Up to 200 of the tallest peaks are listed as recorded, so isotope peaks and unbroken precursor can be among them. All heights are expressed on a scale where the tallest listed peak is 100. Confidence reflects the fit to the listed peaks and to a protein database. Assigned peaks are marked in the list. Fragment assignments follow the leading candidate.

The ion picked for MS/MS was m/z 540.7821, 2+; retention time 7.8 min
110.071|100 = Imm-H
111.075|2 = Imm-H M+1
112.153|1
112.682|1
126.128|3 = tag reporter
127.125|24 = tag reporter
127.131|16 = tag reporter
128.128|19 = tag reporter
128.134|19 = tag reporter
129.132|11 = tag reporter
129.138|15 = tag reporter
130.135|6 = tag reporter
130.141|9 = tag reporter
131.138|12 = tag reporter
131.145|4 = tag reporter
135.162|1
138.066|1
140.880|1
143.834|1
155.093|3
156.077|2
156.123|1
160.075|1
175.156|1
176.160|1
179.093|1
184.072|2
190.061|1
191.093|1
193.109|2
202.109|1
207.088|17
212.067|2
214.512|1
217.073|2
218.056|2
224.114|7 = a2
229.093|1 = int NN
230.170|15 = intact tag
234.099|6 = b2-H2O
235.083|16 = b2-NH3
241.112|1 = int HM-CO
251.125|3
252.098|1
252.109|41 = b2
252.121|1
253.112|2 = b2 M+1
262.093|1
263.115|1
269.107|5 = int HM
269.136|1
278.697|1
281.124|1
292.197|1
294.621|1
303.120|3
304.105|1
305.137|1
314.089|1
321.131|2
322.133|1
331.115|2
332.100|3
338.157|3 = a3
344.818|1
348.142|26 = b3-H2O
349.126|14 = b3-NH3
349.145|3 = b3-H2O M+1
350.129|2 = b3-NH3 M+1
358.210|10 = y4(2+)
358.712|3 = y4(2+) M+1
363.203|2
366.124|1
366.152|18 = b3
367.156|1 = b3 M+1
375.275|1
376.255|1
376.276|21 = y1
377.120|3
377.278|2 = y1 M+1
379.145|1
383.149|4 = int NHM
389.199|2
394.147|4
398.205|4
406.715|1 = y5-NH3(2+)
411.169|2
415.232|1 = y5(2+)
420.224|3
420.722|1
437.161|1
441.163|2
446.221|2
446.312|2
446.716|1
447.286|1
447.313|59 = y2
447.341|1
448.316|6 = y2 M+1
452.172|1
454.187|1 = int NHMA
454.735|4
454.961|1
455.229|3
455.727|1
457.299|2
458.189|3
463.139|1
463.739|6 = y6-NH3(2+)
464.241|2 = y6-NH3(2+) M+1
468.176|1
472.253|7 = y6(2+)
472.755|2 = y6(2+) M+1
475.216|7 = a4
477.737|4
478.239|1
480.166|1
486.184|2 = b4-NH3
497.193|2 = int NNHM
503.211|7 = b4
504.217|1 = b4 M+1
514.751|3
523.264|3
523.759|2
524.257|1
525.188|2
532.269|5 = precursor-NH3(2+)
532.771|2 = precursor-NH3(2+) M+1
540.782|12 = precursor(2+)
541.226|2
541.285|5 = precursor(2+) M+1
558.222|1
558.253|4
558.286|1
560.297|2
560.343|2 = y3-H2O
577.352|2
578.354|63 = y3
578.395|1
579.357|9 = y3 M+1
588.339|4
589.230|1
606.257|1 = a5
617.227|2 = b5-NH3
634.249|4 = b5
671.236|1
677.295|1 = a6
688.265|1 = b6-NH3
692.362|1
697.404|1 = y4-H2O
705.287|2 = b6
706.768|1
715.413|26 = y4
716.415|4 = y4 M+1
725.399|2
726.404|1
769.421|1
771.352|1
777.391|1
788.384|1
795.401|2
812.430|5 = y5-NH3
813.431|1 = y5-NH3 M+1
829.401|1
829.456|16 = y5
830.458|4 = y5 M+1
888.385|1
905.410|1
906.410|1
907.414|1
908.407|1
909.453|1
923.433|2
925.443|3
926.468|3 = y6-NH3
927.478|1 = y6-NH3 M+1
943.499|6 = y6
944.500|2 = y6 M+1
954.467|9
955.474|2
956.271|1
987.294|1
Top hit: HNNHMAK(+229.16) [99%]
Mods: a TMT 6/10/11-plex tag on K7
Molecular formula: C42[13C]4H74N15[15N]O12S
Calculated mass: 1079.5497 Da
Share of listed intensity explained: 79%
Bond coverage: 6 of 6

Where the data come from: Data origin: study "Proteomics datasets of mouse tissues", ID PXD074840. Origin (species): Mus musculus. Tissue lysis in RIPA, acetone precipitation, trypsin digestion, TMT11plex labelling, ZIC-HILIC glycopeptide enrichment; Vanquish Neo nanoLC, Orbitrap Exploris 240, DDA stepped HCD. Protease for the digest: trypsin. Which instrument and fragmentation? Orbitrap Exploris 240 and HCD.